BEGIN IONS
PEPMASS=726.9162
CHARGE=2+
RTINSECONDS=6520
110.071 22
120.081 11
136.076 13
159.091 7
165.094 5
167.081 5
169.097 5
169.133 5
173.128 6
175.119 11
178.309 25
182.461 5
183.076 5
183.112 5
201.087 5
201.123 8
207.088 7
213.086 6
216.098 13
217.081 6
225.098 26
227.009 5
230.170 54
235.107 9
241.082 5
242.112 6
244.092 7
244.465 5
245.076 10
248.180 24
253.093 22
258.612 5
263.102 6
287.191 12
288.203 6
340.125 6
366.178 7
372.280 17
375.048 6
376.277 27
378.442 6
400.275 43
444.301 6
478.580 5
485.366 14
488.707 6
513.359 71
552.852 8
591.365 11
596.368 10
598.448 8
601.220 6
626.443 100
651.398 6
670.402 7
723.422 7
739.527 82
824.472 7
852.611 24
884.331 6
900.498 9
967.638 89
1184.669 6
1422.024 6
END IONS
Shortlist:
1. (tmt)-GLILLIDHSQD | confident
Formula: C62[13C]4H110N15[15N]O20
Error: -0.6 ppm
Explained intensity: 68%
Protein match: Microsomal triglyceride transfer protein large subunit (Mttp, O08601)
Precursor neutral mass: 1451.818 Da
Cleavage: one end was not made by the enzyme
Interpreted peaks: imm H = 110.071, internal HS-18 = 207.088, internal SQ = 216.098, internal HS = 225.098, whole tag = 230.170, y2-18 = 244.092, y2-17 = 245.076, internal DH = 253.093, b1 = 287.191, internal DHS = 340.125, internal IDH = 366.178, a2 = 372.280, b2 = 400.275, a3 = 485.366, b3 = 513.359, b8(2+) = 552.852, b9(2+) = 596.368, a4 = 598.448, y5 = 601.220, b4 = 626.443, b10-18(2+) = 651.398, b5 = 739.527, b6 = 852.611, b7 = 967.638

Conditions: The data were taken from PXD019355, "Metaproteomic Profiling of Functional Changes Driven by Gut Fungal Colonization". The sample analysed here came from Mus musculus. Sample details: material: jejunal tissue. Proteolysis: trypsin. Instrument used: Orbitrap Fusion Lumos. Fragmentation used: HCD.